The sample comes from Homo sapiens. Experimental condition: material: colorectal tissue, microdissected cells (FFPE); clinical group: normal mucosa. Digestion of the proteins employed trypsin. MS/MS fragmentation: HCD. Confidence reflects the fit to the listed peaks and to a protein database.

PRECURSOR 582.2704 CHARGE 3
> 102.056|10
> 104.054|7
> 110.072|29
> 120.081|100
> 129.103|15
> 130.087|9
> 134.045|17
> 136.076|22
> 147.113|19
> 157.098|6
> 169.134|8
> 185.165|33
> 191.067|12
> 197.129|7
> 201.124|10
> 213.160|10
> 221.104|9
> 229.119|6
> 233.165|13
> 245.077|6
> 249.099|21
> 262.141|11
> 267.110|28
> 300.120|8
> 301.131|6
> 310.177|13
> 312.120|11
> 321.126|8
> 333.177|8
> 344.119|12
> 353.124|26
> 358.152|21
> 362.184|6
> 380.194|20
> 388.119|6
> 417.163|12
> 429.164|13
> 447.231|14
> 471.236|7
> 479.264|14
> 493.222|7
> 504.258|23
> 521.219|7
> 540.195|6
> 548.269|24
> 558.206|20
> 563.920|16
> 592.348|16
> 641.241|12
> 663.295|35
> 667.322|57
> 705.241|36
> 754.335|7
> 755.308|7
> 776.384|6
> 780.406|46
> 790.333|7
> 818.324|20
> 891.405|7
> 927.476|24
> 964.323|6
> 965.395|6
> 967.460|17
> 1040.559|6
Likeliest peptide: PSDEEM[Oxidation]LFIYGHYK (confident, 99%)
Mods: oxidation on M6 | Calculated monoisotopic mass: 1743.7814 Da | Mass error: +4.5 ppm | Order not shown by the fragments: P1-D3, G11-H12
Annotation: y1 = 147.113; y2 = 310.177; y4 = 504.258; y5 = 667.322; y6 = 780.406; y7 = 927.476; y8 = 1040.559; b3 = 300.120; b4 = 429.164; b5 = 558.206; b6 = 705.241; b7 = 818.324; b8 = 965.395; y1-H2O = 129.103; y1-NH3 = 130.087; b5-H2O = 540.195; b6-CH4SO = 641.241; a2 = 157.098; a7 = 790.333; int DE = 245.077; int HY = 301.131; int YGH = 358.152; int IYGH = 471.236; int YGHY = 521.219; imm(E) = 102.056; imm(M) = 104.054; imm(H) = 110.072; imm(F) = 120.081; imm(Y) = 136.076